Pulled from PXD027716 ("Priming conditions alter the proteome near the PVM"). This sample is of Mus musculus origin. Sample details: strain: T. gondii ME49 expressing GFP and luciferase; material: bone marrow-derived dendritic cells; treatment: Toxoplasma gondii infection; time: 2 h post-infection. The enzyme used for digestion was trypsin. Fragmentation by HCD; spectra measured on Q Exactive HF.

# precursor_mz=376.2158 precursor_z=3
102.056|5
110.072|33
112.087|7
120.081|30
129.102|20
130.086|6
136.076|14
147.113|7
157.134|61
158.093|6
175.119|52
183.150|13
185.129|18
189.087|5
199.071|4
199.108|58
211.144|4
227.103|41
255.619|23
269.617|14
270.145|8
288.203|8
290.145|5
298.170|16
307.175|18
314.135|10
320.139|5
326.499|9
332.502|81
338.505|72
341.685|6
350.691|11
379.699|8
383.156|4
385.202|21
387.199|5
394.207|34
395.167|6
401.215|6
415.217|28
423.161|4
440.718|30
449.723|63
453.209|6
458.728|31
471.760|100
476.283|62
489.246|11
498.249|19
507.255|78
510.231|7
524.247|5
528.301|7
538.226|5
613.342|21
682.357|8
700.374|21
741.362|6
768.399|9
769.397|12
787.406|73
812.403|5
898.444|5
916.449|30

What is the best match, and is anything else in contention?
AILASQRPDR (very high)

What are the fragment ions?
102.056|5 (n/a)
110.072|33 (n/a)
112.087|7 (imm R-NH3)
120.081|30 (n/a)
129.102|20 (n/a)
130.086|6 (n/a)
136.076|14 (n/a)
147.113|7 (n/a)
157.134|61 (a2)
158.093|6 (y1-NH3)
175.119|52 (y1)
183.150|13 (n/a)
185.129|18 (b2)
189.087|5 (n/a)
199.071|4 (n/a)
199.108|58 (n/a)
211.144|4 (n/a)
227.103|41 (n/a)
255.619|23 (n/a)
269.617|14 (n/a)
270.145|8 (n/a)
288.203|8 (n/a)
290.145|5 (y2)
298.170|16 (n/a)
307.175|18 (n/a)
314.135|10 (n/a)
320.139|5 (n/a)
326.499|9 (n/a)
332.502|81 (n/a)
338.505|72 (n/a)
341.685|6 (n/a)
350.691|11 (n/a)
379.699|8 (y6²⁺)
383.156|4 (n/a)
385.202|21 (n/a)
387.199|5 (y3)
394.207|34 (n/a)
395.167|6 (n/a)
401.215|6 (n/a)
415.217|28 (y7²⁺)
423.161|4 (n/a)
440.718|30 (n/a)
449.723|63 (n/a)
453.209|6 (n/a)
458.728|31 (n/a)
471.760|100 (y8²⁺)
476.283|62 (n/a)
489.246|11 (n/a)
498.249|19 (n/a)
507.255|78 (n/a)
510.231|7 (n/a)
524.247|5 (n/a)
528.301|7 (y9²⁺)
538.226|5 (n/a)
613.342|21 (n/a)
682.357|8 (n/a)
700.374|21 (n/a)
741.362|6 (y6-NH3)
768.399|9 (n/a)
769.397|12 (n/a)
787.406|73 (n/a)
812.403|5 (y7-NH3)
898.444|5 (n/a)
916.449|30 (n/a)
Another precursor seems to contribute: LPESSHTSLR, 3+, precursor 376.20. Ions: 211.144 -> b2, 288.203 -> y2, 476.283 -> y4, 613.342 -> y5, 700.374 -> y6, 787.406 -> y7, 916.449 -> y8